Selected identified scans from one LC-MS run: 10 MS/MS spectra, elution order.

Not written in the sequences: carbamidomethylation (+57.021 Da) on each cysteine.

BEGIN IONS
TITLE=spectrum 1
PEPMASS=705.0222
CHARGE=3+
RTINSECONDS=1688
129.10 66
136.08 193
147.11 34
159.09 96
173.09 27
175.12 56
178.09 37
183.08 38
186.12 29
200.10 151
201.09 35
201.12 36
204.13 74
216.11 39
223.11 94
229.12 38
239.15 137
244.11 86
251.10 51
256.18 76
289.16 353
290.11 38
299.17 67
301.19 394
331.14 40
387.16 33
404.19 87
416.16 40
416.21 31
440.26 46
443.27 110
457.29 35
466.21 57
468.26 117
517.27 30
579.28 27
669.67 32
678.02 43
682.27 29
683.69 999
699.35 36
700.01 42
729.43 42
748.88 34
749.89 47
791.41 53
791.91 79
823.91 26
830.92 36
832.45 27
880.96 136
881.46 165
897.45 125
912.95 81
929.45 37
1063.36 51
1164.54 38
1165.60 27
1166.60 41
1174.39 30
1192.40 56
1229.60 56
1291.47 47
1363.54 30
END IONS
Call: VRPDM[Oxidation]AQNNADRLVIDGGR (99%)
Modifications: oxidation on M5
Formula: C85H145N31O30S
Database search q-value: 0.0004
From protein: Antigen 43 (flu, P39180)
Position in protein: 615-633
Fragment annotation:
| m/z | ion |
|---|---|
| 683.69 | precursor-CH4SO+++ |
| 289.16 | y3+ |
| 239.15 | b2-NH3+ |
| 897.45 | y17-CH4SO++ |
| 468.26 | b4+ |
| 443.27 | y8++ |
| 404.19 | y4+ |
| 912.95 | b16++ |
| 256.18 | b2+ |
| 175.12 | y1+ |
| 749.89 | y14++ |
| 440.26 | a4+ |
| 729.43 | y7+ |
| 1164.54 | b11-CH4SO+ |
| 929.45 | y17++ |
| 699.35 | precursor-NH3+++ |
| 387.16 | y4-NH3+ |
| 517.27 | y5+ |

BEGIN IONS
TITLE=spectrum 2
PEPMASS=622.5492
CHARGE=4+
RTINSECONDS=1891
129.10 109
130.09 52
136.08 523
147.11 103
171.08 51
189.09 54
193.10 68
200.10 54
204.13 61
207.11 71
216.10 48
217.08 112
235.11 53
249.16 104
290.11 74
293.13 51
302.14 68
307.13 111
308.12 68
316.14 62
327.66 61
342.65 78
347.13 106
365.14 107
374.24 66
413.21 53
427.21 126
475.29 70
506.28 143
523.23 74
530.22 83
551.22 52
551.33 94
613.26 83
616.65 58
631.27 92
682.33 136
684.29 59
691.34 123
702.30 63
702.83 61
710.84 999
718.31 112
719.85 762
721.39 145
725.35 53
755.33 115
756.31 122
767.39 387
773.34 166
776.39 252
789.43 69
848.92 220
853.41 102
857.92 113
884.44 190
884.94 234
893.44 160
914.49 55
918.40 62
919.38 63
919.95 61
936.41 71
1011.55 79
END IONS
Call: TDAQNTAAYIGNGDRAETYTGGLK (90%)
Modifications: none
Formula: C104H163N31O40
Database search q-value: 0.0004
From protein: Outer membrane porin C (ompC, P06996)
Position in protein: 224-247
Fragment annotation:
| m/z | ion |
|---|---|
| 710.84 | y14-H2O++ |
| 719.85 | y14++ |
| 136.08 | immonium Y |
| 767.39 | y15-H2O++ |
| 776.39 | y15++ |
| 884.94 | y17-H2O++ isotope |
| 848.92 | y16-H2O++ |
| 884.44 | y17-H2O++ |
| 773.34 | b8+ |
| 893.44 | y17++ |
| 721.39 | y7-H2O+ |
| 682.33 | y13-H2O++ |
| 691.34 | y13++ |
| 756.31 | b8-NH3+ |
| 755.33 | b8-H2O+ |
| 857.92 | y16++ |
| 217.08 | b2+ |
| 129.10 | y1-H2O+ |
| 147.11 | y1+ |
| 631.27 | b6+ |
| 613.26 | b6-H2O+ |
| 530.22 | b5+ |
| 936.41 | b9+ |
| 207.11 | internal AY-CO |
| 475.29 | y5+ |
| 374.24 | y4+ |
| 919.38 | b9-NH3+ |
| 918.40 | b9-H2O+ |
| 919.95 | y18-H2O++ |
| 684.29 | b7-H2O+ |
| 189.09 | a2+ |
| 200.10 | internal AQ |
| 235.11 | internal AY |
| 130.09 | y1-NH3+ |
| 216.10 | internal NT |

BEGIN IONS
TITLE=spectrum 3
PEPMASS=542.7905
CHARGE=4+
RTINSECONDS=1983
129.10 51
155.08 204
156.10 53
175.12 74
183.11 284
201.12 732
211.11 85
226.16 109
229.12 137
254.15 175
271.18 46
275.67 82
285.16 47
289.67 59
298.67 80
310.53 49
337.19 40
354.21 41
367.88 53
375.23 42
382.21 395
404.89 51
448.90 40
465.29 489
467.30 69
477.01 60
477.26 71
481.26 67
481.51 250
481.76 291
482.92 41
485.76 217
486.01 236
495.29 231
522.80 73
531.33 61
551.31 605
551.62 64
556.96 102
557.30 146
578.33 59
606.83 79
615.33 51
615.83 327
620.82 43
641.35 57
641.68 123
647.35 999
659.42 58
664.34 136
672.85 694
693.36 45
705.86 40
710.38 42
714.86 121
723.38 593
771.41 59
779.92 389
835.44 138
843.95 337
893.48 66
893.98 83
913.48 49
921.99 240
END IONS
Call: EVPGVQLTNEGDNRKGVSIR (99%)
Modifications: none
Formula: C90H154N30O32
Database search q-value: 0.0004
From protein: Colicin I receptor (cirA, P17315)
Position in protein: 73-92
Fragment annotation:
| m/z | ion |
|---|---|
| 647.35 | y18+++ |
| 201.12 | a2+ |
| 672.85 | y12++ |
| 551.31 | y10++ |
| 723.38 | y13++ |
| 465.29 | y8++ |
| 382.21 | internal PGVQ |
| 779.92 | y14++ |
| 843.95 | y15++ |
| 615.83 | y11++ |
| 921.99 | y17++ |
| 486.01 | y18++++ isotope |
| 495.29 | internal PGVQL |
| 485.76 | y18++++ |
| 155.08 | internal PG |
| 254.15 | internal VPG |
| 835.44 | y15-NH3++ |
| 229.12 | b2+ |
| 664.34 | y12-NH3++ |
| 714.86 | y13-NH3++ |
| 211.11 | b2-H2O+ |
| 893.98 | y16++ isotope |
| 606.83 | y11-H2O++ |
| 175.12 | y1+ |
| 522.80 | y9++ |
| 893.48 | y16++ |
| 531.33 | y5+ |
| 771.41 | y14-NH3++ |
| 659.42 | y6+ |
| 367.88 | y10+++ |
| 310.53 | y8+++ |
| 913.48 | y17-NH3++ |
| 285.16 | internal GVQ |
| 271.18 | y2-NH3+ |
| 375.23 | y3+ |
| 448.90 | y12+++ |

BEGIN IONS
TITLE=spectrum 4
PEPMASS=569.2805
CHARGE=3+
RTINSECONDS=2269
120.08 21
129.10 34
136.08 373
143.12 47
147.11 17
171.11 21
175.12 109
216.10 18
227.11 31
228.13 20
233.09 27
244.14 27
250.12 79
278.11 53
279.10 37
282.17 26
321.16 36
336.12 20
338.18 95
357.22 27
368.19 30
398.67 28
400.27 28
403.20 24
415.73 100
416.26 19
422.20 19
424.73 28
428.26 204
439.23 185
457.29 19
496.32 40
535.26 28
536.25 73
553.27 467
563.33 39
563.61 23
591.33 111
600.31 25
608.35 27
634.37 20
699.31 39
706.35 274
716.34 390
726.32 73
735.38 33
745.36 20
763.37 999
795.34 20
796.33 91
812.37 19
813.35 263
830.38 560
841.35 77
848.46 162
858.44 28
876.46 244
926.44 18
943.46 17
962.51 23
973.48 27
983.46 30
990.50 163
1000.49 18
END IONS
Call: SRLAYDGLNYNTYR (99%)
Modifications: none
Formula: C75H112N22O24
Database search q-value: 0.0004
From protein: Chaperone SurA (surA, P0ABZ8)
Position in protein: 116-129
Fragment annotation:
| m/z | ion |
|---|---|
| 763.37 | b7+ |
| 830.38 | y6+ |
| 553.27 | y4+ |
| 716.34 | y5+ |
| 136.08 | immonium Y |
| 706.35 | b6+ |
| 813.35 | y6-NH3+ |
| 876.46 | b8+ |
| 428.26 | b4+ |
| 439.23 | y3+ |
| 990.50 | b9+ |
| 848.46 | a8+ |
| 591.33 | b5+ |
| 175.12 | y1+ |
| 338.18 | y2+ |
| 250.12 | internal NY-CO |
| 536.25 | y4-NH3+ |
| 278.11 | internal NY |
| 143.12 | internal GL-CO |
| 699.31 | y5-NH3+ |
| 563.33 | a5+ |
| 279.10 | internal YD |
| 321.16 | y2-NH3+ |
| 735.38 | a7+ |
| 227.11 | b2-NH3+ |
| 983.46 | y8-NH3+ |
| 400.27 | a4+ |
| 535.26 | y4-H2O+ |
| 858.44 | b8-H2O+ |
| 244.14 | b2+ |
| 357.22 | b3+ |
| 973.48 | b9-NH3+ |
| 563.61 | precursor-NH3+++ |
| 962.51 | a9+ |
| 171.11 | internal GL |
| 745.36 | b7-H2O+ |
| 336.12 | internal YDG |
| 228.13 | internal LN |
| 812.37 | y6-H2O+ |
| 422.20 | y3-NH3+ |
| 1000.49 | y8+ |
| 216.10 | internal NT |
| 926.44 | y7-NH3+ |
| 943.46 | y7+ |

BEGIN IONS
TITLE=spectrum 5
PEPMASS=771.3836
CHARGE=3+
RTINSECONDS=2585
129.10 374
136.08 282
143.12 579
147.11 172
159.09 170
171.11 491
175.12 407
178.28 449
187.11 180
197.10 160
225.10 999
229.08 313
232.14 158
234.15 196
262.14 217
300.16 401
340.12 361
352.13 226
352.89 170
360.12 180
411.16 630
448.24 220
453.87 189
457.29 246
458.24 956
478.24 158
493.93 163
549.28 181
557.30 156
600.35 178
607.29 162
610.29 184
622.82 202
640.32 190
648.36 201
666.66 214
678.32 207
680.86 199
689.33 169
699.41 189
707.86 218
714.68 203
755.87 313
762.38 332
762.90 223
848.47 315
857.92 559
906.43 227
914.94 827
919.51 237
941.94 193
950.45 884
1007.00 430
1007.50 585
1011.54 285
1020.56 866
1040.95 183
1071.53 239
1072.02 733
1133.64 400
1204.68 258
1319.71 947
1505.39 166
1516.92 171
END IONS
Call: GIELANGFHELTDAREQQQR (90%)
Modifications: none
Formula: C97H154N32O34
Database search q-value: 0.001
From protein: Elongation factor P--(R)-beta-lysine ligase (epmA, P0A8N9)
Position in protein: 242-261
Fragment annotation:
| m/z | ion |
|---|---|
| 458.24 | y7++ |
| 950.45 | y16++ |
| 914.94 | y15++ |
| 1007.50 | y17++ isotope |
| 143.12 | a2+ |
| 857.92 | y14++ |
| 171.11 | b2+ |
| 1007.00 | y17++ |
| 175.12 | y1+ |
| 300.16 | b3+ |
| 755.87 | y12++ |
| 1071.53 | y18++ |
| 906.43 | y15-NH3++ |
| 714.68 | y18+++ |
| 622.82 | y10++ |
| 941.94 | y16-NH3++ |

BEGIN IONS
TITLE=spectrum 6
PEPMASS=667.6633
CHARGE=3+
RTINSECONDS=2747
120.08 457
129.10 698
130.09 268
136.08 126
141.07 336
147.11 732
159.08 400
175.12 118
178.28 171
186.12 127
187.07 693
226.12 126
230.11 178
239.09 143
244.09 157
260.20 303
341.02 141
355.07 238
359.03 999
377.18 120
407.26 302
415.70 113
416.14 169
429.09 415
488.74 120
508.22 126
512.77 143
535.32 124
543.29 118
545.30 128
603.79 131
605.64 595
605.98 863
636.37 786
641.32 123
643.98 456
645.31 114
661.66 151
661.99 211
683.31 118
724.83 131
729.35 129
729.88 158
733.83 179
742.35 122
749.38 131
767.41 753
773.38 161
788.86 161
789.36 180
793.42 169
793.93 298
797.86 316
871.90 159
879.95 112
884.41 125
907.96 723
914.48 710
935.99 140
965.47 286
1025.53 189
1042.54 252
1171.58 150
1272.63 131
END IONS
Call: ADGGDKGKTEQFMTQFLK (99%)
Modifications: none
Formula: C87H137N23O29S
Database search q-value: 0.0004
From protein: Thiosulfate-binding protein (cysP, P16700)
Position in protein: 172-189
Fragment annotation:
| m/z | ion |
|---|---|
| 605.98 | y16+++ isotope |
| 636.37 | y5+ |
| 767.41 | y6+ |
| 147.11 | y1+ |
| 907.96 | y16++ |
| 914.48 | y7+ |
| 129.10 | y1-H2O+ |
| 187.07 | b2+ |
| 605.64 | y16+++ |
| 120.08 | immonium F |
| 643.98 | y17+++ |
| 159.08 | a2+ |
| 797.86 | b15++ |
| 260.20 | y2+ |
| 407.26 | y3+ |
| 793.93 | y13++ isotope |
| 965.47 | y17++ |
| 130.09 | y1-NH3+ |
| 1042.54 | y8+ |
| 661.99 | precursor-NH3+++ |
| 789.36 | b15-H2O++ isotope |
| 733.83 | b14++ |
| 230.11 | internal TQ |
| 416.14 | b5+ |
| 793.42 | y13++ |
| 788.86 | b15-H2O++ |
| 244.09 | b3+ |
| 661.66 | precursor-H2O+++ |
| 1171.58 | y9+ |
| 512.77 | y8-H2O++ |
| 724.83 | b14-H2O++ |
| 1272.63 | y10+ |
| 729.35 | b8+ |
| 186.12 | internal KG |
| 508.22 | internal QFMT |
| 535.32 | y4+ |
| 377.18 | internal TQF |
| 683.31 | b13++ |
| 415.70 | b9++ |

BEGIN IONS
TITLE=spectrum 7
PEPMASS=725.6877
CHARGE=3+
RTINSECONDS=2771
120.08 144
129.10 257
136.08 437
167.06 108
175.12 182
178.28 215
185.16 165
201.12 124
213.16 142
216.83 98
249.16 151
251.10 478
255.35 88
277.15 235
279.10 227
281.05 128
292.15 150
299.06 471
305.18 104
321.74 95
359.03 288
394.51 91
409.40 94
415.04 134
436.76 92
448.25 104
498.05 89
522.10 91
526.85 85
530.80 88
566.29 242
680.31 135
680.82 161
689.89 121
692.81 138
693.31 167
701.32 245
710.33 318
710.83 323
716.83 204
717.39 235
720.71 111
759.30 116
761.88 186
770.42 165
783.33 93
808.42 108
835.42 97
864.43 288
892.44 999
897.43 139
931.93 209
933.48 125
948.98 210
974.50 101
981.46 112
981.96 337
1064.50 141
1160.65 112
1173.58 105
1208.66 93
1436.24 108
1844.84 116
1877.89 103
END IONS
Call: DYLGGFGFQGDKVTEETRR (90%)
Modifications: none
Formula: C95H143N27O32
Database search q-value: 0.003
From protein: Probable ATP-binding protein YheS (yheS, P63390)
Position in protein: 412-430
Fragment annotation:
| m/z | ion |
|---|---|
| 892.44 | y16++ |
| 251.10 | a2+ |
| 136.08 | immonium Y |
| 279.10 | b2+ |
| 948.98 | y17++ |
| 761.88 | y13++ |
| 175.12 | y1+ |
| 120.08 | immonium F |
| 1844.84 | b17+ |
| 835.42 | y14++ |

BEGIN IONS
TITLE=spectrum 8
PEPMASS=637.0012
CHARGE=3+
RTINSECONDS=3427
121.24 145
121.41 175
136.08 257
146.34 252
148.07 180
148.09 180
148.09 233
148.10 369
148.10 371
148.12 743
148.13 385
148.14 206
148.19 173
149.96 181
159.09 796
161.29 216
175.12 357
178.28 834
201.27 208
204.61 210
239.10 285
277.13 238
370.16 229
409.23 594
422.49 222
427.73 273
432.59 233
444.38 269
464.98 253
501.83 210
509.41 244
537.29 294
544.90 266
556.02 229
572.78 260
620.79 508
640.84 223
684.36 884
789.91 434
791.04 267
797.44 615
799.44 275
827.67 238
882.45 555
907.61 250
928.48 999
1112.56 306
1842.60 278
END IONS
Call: AGWPDKNLVMLFQPHR (90%)
Modifications: none
Formula: C88H133N25O21S
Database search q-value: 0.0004
From protein: UDP-N-acetylmuramate--L-alanine ligase (murC, P65471)
Position in protein: 368-383
Fragment annotation:
| m/z | ion |
|---|---|
| 928.48 | y7+ |
| 684.36 | y5+ |
| 159.09 | immonium W |
| 797.44 | y6+ |
| 409.23 | y3+ |
| 882.45 | b8+ |
| 175.12 | y1+ |
| 1112.56 | b10+ |
| 537.29 | y4+ |

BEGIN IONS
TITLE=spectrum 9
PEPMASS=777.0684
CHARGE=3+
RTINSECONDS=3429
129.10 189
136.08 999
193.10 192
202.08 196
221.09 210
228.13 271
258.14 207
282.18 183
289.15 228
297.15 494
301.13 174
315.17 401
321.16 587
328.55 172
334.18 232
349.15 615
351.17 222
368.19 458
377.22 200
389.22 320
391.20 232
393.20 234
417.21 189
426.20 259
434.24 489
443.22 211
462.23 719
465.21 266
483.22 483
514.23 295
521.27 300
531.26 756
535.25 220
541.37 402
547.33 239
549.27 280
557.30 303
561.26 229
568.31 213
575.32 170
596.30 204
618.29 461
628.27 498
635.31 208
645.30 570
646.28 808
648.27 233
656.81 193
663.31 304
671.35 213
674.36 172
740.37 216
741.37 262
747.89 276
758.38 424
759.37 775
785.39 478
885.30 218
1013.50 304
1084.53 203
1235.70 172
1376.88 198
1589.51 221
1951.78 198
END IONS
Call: TRDAINNVEAYFEQHPALLK (90%)
Modifications: none
Formula: C104H161N29O32
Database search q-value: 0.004
From protein: Low-affinity inorganic phosphate transporter PitA (pitA, P0AFJ9)
Position in protein: 263-282
Fragment annotation:
| m/z | ion |
|---|---|
| 136.08 | immonium Y |
| 785.39 | b7+ |
| 541.37 | y5+ |
| 1013.50 | b9+ |
| 557.30 | b5+ |
| 393.20 | b7++ |
| 671.35 | b6+ |
| 1084.53 | b10+ |
| 129.10 | y1-H2O+ |

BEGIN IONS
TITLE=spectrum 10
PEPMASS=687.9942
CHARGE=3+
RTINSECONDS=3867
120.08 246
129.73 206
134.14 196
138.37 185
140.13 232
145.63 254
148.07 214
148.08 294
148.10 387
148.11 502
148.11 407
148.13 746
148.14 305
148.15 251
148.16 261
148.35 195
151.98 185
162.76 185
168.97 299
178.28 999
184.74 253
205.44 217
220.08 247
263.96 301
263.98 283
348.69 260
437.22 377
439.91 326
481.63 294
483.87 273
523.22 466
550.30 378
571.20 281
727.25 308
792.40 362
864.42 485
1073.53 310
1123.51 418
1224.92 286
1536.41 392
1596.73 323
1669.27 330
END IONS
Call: HLDAIQNFGAMDILCTDK (90%)
Modifications: only the fixed ones
Formula: C88H140N24O29S2
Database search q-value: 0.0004
From protein: Magnesium-transporting ATPase, P-type 1 (mgtA, P0ABB9)
Position in protein: 357-374
Fragment annotation:
| m/z | ion |
|---|---|
| 864.42 | y7+ |
| 523.22 | y4+ |
| 1123.51 | y10+ |
| 550.30 | b5+ |
| 437.22 | b4+ |
| 792.40 | b7+ |
| 120.08 | immonium F |

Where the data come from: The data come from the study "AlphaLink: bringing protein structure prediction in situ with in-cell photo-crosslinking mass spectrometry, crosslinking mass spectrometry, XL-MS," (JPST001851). The material is from Escherichia coli. The digest was prepared with trypsin. Instrument used: Orbitrap Fusion Lumos.